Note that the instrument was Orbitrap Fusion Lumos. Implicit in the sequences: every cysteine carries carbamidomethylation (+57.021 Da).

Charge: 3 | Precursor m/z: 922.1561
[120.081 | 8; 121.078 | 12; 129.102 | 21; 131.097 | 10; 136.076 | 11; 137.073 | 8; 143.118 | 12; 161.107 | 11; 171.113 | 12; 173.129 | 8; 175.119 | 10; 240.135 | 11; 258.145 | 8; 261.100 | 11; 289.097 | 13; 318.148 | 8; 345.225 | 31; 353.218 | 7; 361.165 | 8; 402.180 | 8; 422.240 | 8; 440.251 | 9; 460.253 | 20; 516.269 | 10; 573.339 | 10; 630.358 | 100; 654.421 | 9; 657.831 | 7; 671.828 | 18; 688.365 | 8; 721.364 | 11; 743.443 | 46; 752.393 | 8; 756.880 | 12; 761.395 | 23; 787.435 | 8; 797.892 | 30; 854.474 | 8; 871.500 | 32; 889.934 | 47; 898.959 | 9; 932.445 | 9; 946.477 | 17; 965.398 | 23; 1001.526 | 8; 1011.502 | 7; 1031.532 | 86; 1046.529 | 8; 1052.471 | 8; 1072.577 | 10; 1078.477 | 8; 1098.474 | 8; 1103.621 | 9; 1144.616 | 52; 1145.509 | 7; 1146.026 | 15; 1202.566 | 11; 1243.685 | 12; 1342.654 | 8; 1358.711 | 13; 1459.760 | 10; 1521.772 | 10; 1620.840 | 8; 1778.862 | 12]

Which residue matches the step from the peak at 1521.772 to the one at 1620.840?
A residue mass of 99.068, that of valine (V), matches the observed gap of 99.068.

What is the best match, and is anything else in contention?
1) VKLLAETYGQTTTDVLCQIGLDGLR - 0.99

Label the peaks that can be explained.
630.36 [y6] | 1031.53 [y9] | 1144.62 [y10] | 743.44 [y7] | 871.50 [y8] | 345.23 [y3] | 761.40 [b14 2+] | 460.25 [y4] | 289.10 [int(CQ)] | 1358.71 [y12] | 143.12 [int(IG-CO)] | 1243.69 [y11] | 171.11 [int(IG)] | 261.10 [int(CQ-CO)] | 136.08 [immonium Y] | 1521.77 [b14] | 516.27 [y9 2+] | 573.34 [y5] | 1459.76 [y13] | 175.12 [y1] | 654.42 [b6] | 1103.62 [b10] | 854.47 [y8-NH3] | 752.39 [b14-H2O 2+] | 402.18 [int(LCQ)] | 1620.84 [b15]

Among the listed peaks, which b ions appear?
b6, b10, b14 and b15.

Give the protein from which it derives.
Protein FREE1 (FREE1, Q9ASS2), residues 318 to 342.